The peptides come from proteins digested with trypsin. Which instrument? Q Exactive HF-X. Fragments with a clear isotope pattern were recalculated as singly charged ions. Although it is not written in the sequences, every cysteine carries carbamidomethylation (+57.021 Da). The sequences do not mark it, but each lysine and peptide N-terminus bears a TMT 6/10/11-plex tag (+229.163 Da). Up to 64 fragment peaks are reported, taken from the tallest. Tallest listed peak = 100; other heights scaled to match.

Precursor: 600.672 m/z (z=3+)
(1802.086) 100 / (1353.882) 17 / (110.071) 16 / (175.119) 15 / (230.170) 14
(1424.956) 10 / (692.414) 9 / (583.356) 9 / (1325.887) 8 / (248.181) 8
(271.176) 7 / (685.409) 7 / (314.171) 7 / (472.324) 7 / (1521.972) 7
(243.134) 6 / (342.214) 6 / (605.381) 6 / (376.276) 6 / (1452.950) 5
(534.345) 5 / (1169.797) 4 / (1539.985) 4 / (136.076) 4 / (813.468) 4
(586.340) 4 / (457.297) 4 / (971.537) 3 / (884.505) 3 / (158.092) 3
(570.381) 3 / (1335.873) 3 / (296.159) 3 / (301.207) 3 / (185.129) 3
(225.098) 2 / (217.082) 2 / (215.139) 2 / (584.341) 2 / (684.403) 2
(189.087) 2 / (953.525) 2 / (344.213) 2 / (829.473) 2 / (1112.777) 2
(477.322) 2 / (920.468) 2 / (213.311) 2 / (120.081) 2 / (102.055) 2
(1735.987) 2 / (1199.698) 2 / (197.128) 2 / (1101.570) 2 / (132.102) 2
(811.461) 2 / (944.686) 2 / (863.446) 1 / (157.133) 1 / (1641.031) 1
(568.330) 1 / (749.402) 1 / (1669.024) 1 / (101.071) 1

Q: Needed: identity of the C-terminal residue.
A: K, that is, lysine.

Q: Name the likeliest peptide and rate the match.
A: NLLDQASHSAGTK (99%)

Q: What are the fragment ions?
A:
- 101.071: Q immonium
- 110.071: H immonium
- 230.170: tag ion
- 344.213: b1
- 376.276: y1
- 457.297: b2
- 477.322: y2
- 534.345: y3
- 570.381: b3
- 605.381: y4
- 685.409: b4
- 692.414: y5
- 811.461: y6-H2O
- 813.468: b5
- 829.473: y6
- 884.505: b6
- 953.525: b7-H2O
- 971.537: b7

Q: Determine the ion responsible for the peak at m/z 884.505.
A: It is b6 at m/z 884.505: the first 6 residues (NLLDQA), charge 1+.